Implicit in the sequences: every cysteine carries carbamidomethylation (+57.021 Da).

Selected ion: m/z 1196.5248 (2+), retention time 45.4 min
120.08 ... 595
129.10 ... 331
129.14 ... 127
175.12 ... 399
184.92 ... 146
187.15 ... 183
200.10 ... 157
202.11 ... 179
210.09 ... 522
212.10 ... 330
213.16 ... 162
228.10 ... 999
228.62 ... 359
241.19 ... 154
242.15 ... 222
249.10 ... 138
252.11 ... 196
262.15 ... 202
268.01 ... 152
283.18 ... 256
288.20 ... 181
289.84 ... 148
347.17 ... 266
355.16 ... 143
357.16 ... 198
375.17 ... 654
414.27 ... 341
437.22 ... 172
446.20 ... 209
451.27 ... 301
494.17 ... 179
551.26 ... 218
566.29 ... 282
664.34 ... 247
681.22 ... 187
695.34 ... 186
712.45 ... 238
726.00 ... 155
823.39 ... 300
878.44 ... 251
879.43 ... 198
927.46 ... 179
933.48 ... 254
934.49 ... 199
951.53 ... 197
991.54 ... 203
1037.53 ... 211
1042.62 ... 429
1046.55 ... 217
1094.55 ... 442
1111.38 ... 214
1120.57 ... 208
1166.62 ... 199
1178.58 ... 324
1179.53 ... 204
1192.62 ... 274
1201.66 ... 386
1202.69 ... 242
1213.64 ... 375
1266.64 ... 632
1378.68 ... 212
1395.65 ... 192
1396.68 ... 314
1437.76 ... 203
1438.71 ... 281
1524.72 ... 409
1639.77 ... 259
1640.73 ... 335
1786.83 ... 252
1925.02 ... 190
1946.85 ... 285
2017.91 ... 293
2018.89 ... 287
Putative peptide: (ac)-NAFACFDEEATGTIQEDYLR
Reliability: 85%
Formula: C103H150N26O38S
Monoisotopic mass: 2391.0325 Da
Neutral mass: 2391.035 Da
What each peak is:
mz,ion
120.08,F immonium
175.12,y1
200.10,a2
210.09,b2-H2O
228.10,b2
242.15,int(IQ)
288.20,y2
347.17,a3
357.16,b3-H2O
375.17,b3
446.20,b4
451.27,y3
494.17,int(ACFD)
566.29,y4
695.34,y5
823.39,y6
1037.53,y8
1094.55,y9
1178.58,y10-NH3
1266.64,y11
1524.72,y13
1639.77,y14
1786.83,y15
1946.85,y16
2017.91,y17

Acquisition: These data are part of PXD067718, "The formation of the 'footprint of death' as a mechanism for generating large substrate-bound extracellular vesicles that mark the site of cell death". The sample analysed here came from Homo sapiens. The sample: strain: A431; treatment: BH3-mimetic cocktail (ABT-737 plus S63845); dose: 2.5 µM ABT-737, 0.5 µM S63845. The proteins underwent trypsin digestion. Spectra from Orbitrap Eclipse, fragmentation method HCD.